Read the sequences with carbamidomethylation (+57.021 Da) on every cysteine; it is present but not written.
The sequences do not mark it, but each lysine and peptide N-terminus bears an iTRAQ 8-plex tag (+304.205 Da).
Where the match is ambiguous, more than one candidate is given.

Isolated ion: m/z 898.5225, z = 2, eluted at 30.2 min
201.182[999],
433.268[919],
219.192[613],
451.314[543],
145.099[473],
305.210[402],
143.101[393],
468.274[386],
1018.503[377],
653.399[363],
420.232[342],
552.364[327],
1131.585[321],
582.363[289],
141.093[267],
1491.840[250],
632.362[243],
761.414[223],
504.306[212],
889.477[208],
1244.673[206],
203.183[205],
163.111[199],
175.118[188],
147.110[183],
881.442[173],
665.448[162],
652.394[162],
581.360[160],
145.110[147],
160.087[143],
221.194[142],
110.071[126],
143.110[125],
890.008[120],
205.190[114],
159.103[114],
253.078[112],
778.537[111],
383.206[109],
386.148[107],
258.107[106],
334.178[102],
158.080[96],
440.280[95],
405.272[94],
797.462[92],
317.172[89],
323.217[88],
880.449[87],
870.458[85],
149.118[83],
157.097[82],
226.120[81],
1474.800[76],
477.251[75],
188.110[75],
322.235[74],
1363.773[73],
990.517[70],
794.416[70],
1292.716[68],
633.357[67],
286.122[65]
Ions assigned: y1 at 451.314; y2 at 552.364; y3 at 665.448; y4 at 778.537; y8 at 1292.716; y9 at 1363.773; b1 at 433.268; b2 at 504.306; b3 at 632.362; b4 at 761.414; b5 at 889.477; b6 at 1018.503; b7 at 1131.585; b8 at 1244.673; a1 at 405.272; a6 at 990.517; prec-NH3^2 at 890.008; cleaved tag at 305.210
Putative peptide: QAQEQELITK
Confidence: 99%
Other possibilities: none close
Calculated mass: 1795.0301 Da | Precursor error: +0.2 ppm | Bond coverage: 9 of 9 | Organism: Penaeus vannamei | Neutral mass: 1795.030 Da | Residues whose order the peaks leave open: none

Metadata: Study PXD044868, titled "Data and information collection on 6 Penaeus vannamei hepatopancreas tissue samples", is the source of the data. This one is from Penaeus vannamei. Conditions of this sample: material: hepatopancreas; treatment: white spot syndrome virus infection; time: 12 h post infection. Enzyme used for proteolysis: trypsin. Which instrument? Q Exactive HF.